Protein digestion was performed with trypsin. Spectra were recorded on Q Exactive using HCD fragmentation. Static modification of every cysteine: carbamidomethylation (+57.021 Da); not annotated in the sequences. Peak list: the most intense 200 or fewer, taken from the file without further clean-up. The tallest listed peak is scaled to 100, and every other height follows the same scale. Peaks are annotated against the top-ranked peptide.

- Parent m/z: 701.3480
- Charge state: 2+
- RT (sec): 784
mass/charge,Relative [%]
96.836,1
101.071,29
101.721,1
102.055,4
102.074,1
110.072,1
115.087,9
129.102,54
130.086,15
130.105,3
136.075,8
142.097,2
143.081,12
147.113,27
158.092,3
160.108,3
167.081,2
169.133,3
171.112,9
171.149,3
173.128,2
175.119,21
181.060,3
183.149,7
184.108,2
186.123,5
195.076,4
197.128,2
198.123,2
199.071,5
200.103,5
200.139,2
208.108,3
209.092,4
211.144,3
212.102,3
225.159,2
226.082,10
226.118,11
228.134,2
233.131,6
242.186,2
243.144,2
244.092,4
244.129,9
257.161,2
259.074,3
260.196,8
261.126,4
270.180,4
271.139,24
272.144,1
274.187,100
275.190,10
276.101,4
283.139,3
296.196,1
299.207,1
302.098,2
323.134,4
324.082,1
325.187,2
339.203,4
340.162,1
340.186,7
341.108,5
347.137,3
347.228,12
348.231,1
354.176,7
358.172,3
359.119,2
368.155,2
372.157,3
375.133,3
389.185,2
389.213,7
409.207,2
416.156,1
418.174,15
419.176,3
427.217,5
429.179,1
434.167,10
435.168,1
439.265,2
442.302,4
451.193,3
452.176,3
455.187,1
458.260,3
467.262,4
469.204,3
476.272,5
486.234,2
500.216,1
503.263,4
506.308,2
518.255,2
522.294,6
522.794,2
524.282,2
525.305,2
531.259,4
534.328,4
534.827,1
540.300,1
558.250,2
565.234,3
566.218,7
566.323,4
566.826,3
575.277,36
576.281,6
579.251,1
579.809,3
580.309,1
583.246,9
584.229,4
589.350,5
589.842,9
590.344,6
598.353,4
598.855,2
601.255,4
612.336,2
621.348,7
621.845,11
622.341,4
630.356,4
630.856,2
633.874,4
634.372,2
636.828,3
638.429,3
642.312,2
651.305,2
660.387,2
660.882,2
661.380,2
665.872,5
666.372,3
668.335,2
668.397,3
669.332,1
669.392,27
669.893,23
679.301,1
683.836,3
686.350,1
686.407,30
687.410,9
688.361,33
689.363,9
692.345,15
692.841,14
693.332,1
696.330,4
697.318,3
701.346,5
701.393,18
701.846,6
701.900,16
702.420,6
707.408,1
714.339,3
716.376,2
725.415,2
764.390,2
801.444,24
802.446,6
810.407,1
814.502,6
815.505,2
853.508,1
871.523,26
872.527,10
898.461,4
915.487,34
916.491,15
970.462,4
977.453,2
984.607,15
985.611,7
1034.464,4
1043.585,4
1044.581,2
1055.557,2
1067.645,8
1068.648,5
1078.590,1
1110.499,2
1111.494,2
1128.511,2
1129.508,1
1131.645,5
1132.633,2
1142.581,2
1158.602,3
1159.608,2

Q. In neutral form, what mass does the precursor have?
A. 1400.681 Da = 2 × (m/z − 1.00728).

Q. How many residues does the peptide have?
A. Peptide length = 12 residues.

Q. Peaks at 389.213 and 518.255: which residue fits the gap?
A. Gap: 129.042 | Match: glutamate (E) | Residue mass: 129.043

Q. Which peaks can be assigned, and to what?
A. y1 +R = 175.119, y2 +V = 274.187, y3 +D = 389.213, y4 +E = 518.255, y5 +G = 575.277, y6 +L = 688.361, y7 +L = 801.444, y8 +N = 915.487, y9 +K = 1043.585, y9^2 = 522.294, y10 +D = 1158.602, y10^2 = 579.809, y11^2 +N = 636.828, b2 +EN = 244.092, b3 +D = 359.119, b5 +KN = 601.255, b6 +L = 714.339, b10 = 1128.511, y1-NH3 = 158.092, y2-NH3 = 257.161, y5-NH3 = 558.250, y8-NH3 = 898.461, b2-H2O = 226.082, b3-H2O = 341.108, b4-H2O = 469.204, b5-H2O = 583.246, b5-NH3 = 584.229, b6-H2O = 696.330, b6-NH3 = 697.318, b10-H2O = 1110.499, b10-NH3 = 1111.494, a1 = 102.055, prec-H2O^2 = 692.345, prec^2 = 701.346, int(GED) = 302.098, int(NDK) = 358.172, y2 M+1 = 275.190, y9^2 M+1 = 522.794, y5 M+1 = 576.281, y10^2 M+1 = 580.309, y6 M+1 = 689.363, prec-H2O^2 M+1 = 692.841, prec^2 M+1 = 701.846, y7 M+1 = 802.446, y8 M+1 = 916.491, y9 M+1 = 1044.581, b10 M+1 = 1129.508, y10 M+1 = 1159.608

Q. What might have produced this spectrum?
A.
#1 ENDKNLLGEDVR | 0.90
Likely also present: AAQM(+15.99)LGKPIESLK, 2+, precursor 701.39. Ions: b2 = 143.081, y1 = 147.113, y2 = 260.196, b3 = 271.139, y3 = 347.228, b4 = 418.174, y4 = 476.272, b5 = 531.259, y5 = 589.350, y6 = 686.407, b7 = 716.376, y7 = 814.502, y8 = 871.523, y9 = 984.607, b10 = 1055.557, y10 = 1131.645, b11 = 1142.581